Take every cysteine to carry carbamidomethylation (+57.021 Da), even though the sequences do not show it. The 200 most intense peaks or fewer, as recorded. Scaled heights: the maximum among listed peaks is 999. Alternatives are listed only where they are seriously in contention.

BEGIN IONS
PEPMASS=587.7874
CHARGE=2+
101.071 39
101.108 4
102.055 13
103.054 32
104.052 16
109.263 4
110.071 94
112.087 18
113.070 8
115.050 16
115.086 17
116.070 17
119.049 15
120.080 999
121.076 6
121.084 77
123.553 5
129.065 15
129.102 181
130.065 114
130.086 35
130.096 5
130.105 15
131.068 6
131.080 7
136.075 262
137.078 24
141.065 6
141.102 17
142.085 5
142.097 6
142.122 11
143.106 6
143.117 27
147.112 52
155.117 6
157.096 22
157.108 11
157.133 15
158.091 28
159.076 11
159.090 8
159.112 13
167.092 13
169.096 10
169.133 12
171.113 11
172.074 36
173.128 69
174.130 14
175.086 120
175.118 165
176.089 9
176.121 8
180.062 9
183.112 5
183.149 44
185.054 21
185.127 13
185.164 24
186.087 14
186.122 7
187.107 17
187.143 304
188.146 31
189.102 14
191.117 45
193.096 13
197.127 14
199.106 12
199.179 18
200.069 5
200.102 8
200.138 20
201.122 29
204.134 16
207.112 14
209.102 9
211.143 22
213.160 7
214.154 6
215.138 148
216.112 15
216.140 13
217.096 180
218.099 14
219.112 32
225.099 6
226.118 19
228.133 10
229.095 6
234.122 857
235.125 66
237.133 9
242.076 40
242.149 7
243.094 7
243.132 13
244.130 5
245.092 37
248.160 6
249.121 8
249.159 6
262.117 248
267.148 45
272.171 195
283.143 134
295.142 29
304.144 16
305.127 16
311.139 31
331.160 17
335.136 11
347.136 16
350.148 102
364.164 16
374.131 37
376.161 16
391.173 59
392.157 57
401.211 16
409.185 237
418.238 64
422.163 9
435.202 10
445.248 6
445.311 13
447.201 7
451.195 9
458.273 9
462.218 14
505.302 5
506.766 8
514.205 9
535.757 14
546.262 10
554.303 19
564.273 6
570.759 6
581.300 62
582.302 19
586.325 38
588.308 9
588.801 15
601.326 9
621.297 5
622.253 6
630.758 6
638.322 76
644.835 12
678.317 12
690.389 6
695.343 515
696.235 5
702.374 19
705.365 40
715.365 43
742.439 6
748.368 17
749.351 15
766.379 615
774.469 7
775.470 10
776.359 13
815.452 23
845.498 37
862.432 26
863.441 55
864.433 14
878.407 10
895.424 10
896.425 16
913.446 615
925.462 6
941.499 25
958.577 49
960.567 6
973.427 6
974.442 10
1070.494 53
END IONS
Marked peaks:
m/z 175.118: y1
m/z 418.238: y4
m/z 581.300: y5
m/z 638.322: y6
m/z 695.343: y7
m/z 766.379: y8
m/z 913.446: y9
m/z 262.117: b2
m/z 409.185: b3
m/z 157.108: y1-H2O
m/z 158.091: y1-NH3
m/z 401.211: y4-NH3
m/z 564.273: y5-NH3
m/z 621.297: y6-NH3
m/z 678.317: y7-NH3
m/z 748.368: y8-H2O
m/z 749.351: y8-NH3
m/z 896.425: y9-NH3
m/z 245.092: b2-NH3
m/z 391.173: b3-H2O
m/z 392.157: b3-NH3
m/z 234.122: a2
m/z 101.071: int. AG-CO
m/z 115.050: int. GG
m/z 129.065: int. AG
m/z 159.112: int. SV-CO
m/z 169.096: int. SV-H2O
m/z 186.087: int. AGG
m/z 187.107: int. SV
m/z 191.117: int. FA-CO
m/z 219.112: int. FA
m/z 226.118: int. GSV-H2O
m/z 244.130: int. GSV
m/z 267.148: int. FF-CO
m/z 295.142: int. FF
m/z 335.136: int. GGYG
m/z 112.087: imm. R-NH3
m/z 120.080: imm. F
m/z 136.075: imm. Y
m/z 121.084: imm. F isotope
m/z 137.078: imm. Y isotope
m/z 176.121: y1 isotope
m/z 235.125: a2 isotope
m/z 582.302: y5 isotope
Leading candidate: NFFAGGYGSVR
Chance of being right: 0.99
Modifications: none | Theoretical neutral mass: 1173.5567 Da | Matched intensity: 61% | Backbone bonds with an ion: 7 of 10 | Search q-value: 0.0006 | Order not shown by the fragments: N1-F2, G8-V10

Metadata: Protease: trypsin. What were the spectra measured on? Q Exactive. Fragments with a clear isotope pattern were recalculated as singly charged ions.